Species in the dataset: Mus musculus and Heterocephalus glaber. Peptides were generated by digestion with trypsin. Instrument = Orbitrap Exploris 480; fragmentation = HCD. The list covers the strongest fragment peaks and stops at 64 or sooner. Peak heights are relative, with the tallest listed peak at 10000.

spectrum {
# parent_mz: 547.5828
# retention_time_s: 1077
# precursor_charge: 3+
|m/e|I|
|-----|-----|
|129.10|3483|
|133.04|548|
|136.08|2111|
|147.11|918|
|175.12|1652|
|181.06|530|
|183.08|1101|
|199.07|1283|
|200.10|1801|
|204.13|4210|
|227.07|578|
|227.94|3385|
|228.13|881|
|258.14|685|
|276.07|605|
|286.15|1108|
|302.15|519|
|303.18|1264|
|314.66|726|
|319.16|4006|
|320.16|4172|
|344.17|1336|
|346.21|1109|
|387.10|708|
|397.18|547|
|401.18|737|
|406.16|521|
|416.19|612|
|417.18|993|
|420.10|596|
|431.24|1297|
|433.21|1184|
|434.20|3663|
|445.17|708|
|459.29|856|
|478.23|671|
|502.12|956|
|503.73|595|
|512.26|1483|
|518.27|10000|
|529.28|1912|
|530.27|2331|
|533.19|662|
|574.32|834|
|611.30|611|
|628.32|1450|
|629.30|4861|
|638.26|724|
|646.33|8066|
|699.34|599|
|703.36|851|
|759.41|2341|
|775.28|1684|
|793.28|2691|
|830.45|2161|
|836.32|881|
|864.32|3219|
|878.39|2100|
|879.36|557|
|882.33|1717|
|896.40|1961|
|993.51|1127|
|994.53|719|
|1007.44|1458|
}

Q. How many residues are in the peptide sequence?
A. Residues: 13.

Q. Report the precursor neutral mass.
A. That works out to 1639.727 Da: (m/z − 1.00728) × 3.

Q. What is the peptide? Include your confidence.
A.
1) EDC(cam)DKYALQSQQR - confident, 99%

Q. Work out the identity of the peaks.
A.
518.27  y4
646.33  y5
629.30  y5-NH3
864.32  b7-H2O
793.28  b6-H2O
759.41  y6
830.45  y7
136.08  immonium Y
882.33  b7
175.12  y1
628.32  y5-H2O
431.24  y3
303.18  y2
993.51  y8
286.15  y2-NH3
502.12  b4-H2O
314.66  y5-H2O^2
387.10  b3-H2O
478.23  internal-DKYA
276.07  internal-DC(cam)
227.07  b2-H2O
133.04  immonium C(cam)
406.16  b6^2